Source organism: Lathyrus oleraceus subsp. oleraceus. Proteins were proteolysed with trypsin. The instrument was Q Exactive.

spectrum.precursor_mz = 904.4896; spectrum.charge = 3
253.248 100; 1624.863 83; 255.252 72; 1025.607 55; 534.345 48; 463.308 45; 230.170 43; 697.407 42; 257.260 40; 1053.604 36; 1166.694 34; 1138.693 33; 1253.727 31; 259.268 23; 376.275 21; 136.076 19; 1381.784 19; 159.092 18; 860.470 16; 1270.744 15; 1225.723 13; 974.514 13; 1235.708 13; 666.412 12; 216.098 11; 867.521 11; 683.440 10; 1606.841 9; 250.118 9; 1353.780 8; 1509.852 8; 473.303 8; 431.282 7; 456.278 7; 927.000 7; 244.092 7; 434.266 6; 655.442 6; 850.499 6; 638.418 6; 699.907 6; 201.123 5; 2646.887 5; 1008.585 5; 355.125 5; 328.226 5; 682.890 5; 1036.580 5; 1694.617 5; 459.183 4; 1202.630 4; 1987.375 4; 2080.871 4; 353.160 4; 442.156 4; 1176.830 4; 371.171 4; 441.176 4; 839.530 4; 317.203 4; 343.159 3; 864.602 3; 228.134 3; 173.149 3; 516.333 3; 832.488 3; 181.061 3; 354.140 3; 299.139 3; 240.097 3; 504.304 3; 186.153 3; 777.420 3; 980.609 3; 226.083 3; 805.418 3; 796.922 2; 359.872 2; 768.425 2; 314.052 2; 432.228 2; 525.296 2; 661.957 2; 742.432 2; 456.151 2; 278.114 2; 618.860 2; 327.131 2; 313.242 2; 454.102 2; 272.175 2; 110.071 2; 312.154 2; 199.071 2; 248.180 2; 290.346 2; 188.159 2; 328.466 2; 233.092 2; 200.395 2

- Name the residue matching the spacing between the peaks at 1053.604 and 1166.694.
  Gap: 113.090 | Match: leucine or isoleucine (L/I) | Residue mass: 113.084

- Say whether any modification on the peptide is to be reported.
  Affirmative: a TMT 6/10/11-plex tag on the N-terminus and a TMT 6/10/11-plex tag on K19.

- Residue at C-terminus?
  K (lysine).

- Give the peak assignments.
  136.08 imm. Y, 159.09 imm. W, 201.12 LS internal, 216.10 SQ internal, 228.13 IN internal, 230.17 tag ion, 244.09 QD internal, 250.12 NY-CO internal, 278.11 NY internal, 299.14 YY-CO internal, 317.20 b1, 327.13 YY internal, 343.16 DIN internal, 353.16 PSW-H2O internal, 371.17 PSW internal, 376.28 y1, 434.27 b6^2, 441.18 NYY internal, 456.28 b2-NH3, 459.18 SQQD internal, 463.31 y2, 473.30 b2, 516.33 y3-H2O, 534.35 y3, 655.44 a4, 666.41 b4-NH3, 683.44 b4, 697.41 y4, 839.53 a6, 850.50 b6-NH3, 860.47 y5, 867.52 b6, 974.51 y6, 1025.61 a7, 1036.58 b7-NH3, 1053.60 b7, 1138.69 a8, 1166.69 b8, 1202.63 y8, 1225.72 a9, 1235.71 b9-H2O, 1253.73 b9, 1353.78 a10, 1381.78 b10, 1606.84 b12-H2O, 1624.86 b12

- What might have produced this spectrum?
  [TMT6plex]-SRPLPSWLSQQDINYYASK[TMT6plex]
Confidence: 99%

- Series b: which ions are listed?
  b1, b2, b4, b6, b7, b8, b9, b10 and b12.

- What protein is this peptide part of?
  soluble epoxide hydrolase (KIW84_030575, A0A9D4XSR8, Pisum sativum), residues 201 to 219.

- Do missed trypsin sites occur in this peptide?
  Zero missed sites.